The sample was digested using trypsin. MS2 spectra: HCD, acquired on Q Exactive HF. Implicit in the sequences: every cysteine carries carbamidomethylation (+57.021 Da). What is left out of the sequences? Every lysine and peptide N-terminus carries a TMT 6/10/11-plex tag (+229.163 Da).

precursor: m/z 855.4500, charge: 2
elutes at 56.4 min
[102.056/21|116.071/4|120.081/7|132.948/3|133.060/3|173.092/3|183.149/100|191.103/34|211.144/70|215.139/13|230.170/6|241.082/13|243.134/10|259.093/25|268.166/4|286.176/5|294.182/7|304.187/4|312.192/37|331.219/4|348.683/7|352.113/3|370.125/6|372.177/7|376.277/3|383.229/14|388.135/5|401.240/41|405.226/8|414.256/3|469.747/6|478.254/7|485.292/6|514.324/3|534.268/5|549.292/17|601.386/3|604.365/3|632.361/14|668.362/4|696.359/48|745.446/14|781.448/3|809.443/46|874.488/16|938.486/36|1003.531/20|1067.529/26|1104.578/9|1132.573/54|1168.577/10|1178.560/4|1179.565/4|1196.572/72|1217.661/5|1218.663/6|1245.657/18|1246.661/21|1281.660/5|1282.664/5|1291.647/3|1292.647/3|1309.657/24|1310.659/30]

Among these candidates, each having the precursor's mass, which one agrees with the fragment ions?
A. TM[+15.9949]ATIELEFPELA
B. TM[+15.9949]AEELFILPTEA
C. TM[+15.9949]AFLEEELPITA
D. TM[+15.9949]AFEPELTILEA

Answer: C
b and y ions matched: 4 for A, 4 for B, 13 for C and 4 for D.

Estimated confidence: 99%
Fragment matches:
102.056	imm(E)
120.081	imm(F)
173.092	y2-H2O
191.103	y2
230.170	intact tag
286.176	y3-H2O
294.182	int. PIT-H2O
304.187	y3
312.192	int. PIT
331.219	b1
370.125	int. EEE-H2O
372.177	int. LEE
383.229	y4-H2O
388.135	int. EEE
401.240	y4
414.256	b2-CH4SO
478.254	b2
485.292	b3-CH4SO
514.324	y5
549.292	b3
632.361	b4-CH4SO
668.362	a4
696.359	b4
745.446	b5-CH4SO
781.448	a5
809.443	b5
874.488	b6-CH4SO
938.486	b6
1003.531	b7-CH4SO
1067.529	b7
1132.573	b8-CH4SO
1168.577	a8
1178.560	b8-H2O
1179.565	b8-H2O isotope
1196.572	b8
1245.657	b9-CH4SO
1246.661	b9-CH4SO isotope
1281.660	a9
1282.664	a9 isotope
1291.647	b9-H2O
1292.647	b9-H2O isotope
1309.657	b9
1310.659	b9 isotope